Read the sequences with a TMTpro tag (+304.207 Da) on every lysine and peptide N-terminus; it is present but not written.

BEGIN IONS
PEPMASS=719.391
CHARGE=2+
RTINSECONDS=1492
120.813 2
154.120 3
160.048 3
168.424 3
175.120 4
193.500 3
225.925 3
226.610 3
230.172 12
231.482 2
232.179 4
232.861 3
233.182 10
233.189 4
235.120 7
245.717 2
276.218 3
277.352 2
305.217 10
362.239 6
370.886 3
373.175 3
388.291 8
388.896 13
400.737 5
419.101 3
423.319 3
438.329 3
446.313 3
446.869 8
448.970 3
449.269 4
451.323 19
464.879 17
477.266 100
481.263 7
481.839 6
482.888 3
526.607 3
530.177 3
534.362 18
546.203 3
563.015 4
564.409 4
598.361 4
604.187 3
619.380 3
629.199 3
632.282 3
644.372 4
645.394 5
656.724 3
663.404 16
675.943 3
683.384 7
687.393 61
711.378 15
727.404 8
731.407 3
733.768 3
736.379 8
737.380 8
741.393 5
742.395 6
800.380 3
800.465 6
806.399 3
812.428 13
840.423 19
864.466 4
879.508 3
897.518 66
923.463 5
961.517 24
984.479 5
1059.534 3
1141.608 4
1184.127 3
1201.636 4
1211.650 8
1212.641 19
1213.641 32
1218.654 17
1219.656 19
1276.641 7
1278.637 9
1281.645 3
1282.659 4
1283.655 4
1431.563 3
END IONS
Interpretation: GDPHEM[Oxidation]K [99%]
Chemical formula: C49[13C]14H102N12[15N]4O19S
Calculated mass: 1436.7579 Da
Explained intensity: 52%
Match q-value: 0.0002
From protein: NADH dehydrogenase [ubiquinone] 1 alpha subcomplex subunit 10, mitochondrial (Ndufa10, Q99LC3)
Observed mass: 1436.767 Da
Fragment ions:
477.266 → b2
897.518 → y5-CH4SO
687.393 → parent-CH4SO^2+
961.517 → y5
840.423 → b5
451.323 → y1
534.362 → y2-CH4SO
663.404 → y3-CH4SO
711.378 → b4
812.428 → a5
305.217 → intact tag
727.404 → y3
683.384 → a4
481.263 → y5^2+
800.465 → y4-CH4SO
362.239 → b1
923.463 → b6-CH4SO
598.361 → y2
864.466 → y4
449.269 → a2

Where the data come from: Species of origin: Mus musculus. Conditions of this sample: run type: fraction series; material: cerebellum; fraction: 54. Enzyme used for proteolysis: trypsin. Acquisition details: instrument Orbitrap Exploris 480, fragmentation HCD.